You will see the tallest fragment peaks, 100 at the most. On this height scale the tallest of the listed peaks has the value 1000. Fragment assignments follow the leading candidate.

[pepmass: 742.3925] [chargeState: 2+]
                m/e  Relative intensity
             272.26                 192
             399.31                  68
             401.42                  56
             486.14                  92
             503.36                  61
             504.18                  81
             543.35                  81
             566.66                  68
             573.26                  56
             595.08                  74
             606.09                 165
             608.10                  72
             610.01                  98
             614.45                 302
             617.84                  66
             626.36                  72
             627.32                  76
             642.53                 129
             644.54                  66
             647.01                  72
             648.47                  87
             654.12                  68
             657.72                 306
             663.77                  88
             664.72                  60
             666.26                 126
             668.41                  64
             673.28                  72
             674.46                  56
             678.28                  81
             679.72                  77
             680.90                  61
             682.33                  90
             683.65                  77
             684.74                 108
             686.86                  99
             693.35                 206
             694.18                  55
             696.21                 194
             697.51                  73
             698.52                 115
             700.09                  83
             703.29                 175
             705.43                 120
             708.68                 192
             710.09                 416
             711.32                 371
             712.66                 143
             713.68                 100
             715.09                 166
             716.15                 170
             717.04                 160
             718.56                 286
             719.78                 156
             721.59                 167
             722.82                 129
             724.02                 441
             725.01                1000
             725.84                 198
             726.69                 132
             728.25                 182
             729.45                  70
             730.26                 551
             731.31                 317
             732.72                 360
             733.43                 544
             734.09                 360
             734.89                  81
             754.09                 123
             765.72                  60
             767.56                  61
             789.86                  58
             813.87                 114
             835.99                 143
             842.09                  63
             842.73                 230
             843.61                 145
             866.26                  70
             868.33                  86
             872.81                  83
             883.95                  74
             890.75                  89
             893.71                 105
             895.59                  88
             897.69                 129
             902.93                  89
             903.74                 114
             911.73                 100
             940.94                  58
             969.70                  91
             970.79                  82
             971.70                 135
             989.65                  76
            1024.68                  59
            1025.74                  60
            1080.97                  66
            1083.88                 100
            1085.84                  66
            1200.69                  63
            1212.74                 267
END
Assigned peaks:
- y2, 272.26
- y3, 401.42
- y5, 614.45
- y7, 842.73
- y9, 1085.84
- y9 2+, 543.35
- y10, 1200.69
- y11 2+, 657.72
- b4, 399.31
- b6, 642.53
- b11, 1212.74
- precursor-H2O 2+, 733.43
- y7 isotope, 843.61
Suggested sequence: VALDDKVENVEPR (confidence 99%)
Modifications: none
Bond coverage: 7 of 12
Protein match: Uncharacterized protein (SELMODRAFT_446268, D8SPZ7)
Species: Selaginella moellendorffii

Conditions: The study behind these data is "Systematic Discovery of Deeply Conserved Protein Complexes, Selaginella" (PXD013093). Organism of origin: Selaginella moellendorffii. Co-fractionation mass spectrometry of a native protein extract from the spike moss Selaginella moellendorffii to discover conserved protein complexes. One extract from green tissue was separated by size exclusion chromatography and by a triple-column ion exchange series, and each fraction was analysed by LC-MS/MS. Conditions of this sample: run type: fraction series; material: green tissue; extract: native protein extract, size exclusion chromatography; fraction: SEC fraction 04. The digestion used trypsin. The measurements were made on Orbitrap Fusion Lumos. The fragment scans are low resolution (about ±0.5 m/z).